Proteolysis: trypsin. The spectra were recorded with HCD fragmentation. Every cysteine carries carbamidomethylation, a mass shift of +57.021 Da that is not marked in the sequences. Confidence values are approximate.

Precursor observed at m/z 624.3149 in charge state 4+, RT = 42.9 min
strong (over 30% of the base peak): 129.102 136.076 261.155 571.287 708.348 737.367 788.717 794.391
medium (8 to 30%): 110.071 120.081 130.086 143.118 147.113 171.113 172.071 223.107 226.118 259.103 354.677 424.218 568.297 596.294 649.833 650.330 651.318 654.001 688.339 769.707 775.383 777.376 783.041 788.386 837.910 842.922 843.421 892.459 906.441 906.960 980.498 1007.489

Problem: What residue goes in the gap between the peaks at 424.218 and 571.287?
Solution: Gap 147.069: phenylalanine (F), residue mass 147.068.

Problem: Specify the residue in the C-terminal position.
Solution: K, lysine.

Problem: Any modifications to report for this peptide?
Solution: No, there is none to report.

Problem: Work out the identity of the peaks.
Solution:
147.113	y(1) +K
261.155	y(2) +N
424.218	y(3) +Y
571.287	y(4) +F
708.348	y(5) +H
354.677	y(5)(2+)
892.459	y(7) +AI
1007.489	y(8) +D
568.297	y(9)(2+) +K
649.833	y(10)(2+) +Y
842.922	y(13)(2+) +EEK
906.960	y(14)(2+) +K
980.498	y(15)(2+) +F
654.001	y(15)(3+)
737.367	y(17)(3+) +SY
775.383	y(18)(3+) +N
794.391	y(19)(3+) +G
171.113	b(2) +IG
129.102	y(1)-H2O
130.086	y(1)-NH3
143.118	a(2)
172.071	internal GN
259.103	internal GNS
110.071	Imm-H
120.081	Imm-F
136.076	Imm-Y
650.330	y(10)(2+) M+1
843.421	y(13)(2+) M+1

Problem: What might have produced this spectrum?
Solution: IGNSYFKEEKYKDAIHFYNK
Estimated confidence: 0.99

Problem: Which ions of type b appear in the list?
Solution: b2.

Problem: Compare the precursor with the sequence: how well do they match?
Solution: -0.9 ppm, based on a calculated m/z of 624.3155.

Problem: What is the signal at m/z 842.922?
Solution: The peak at m/z 842.922 is assigned to y(13)(2+), which represents the last 13 residues (EEKYKDAIHFYNK), charge 2+.

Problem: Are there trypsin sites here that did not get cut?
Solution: 3, located after K7, K10 and K12.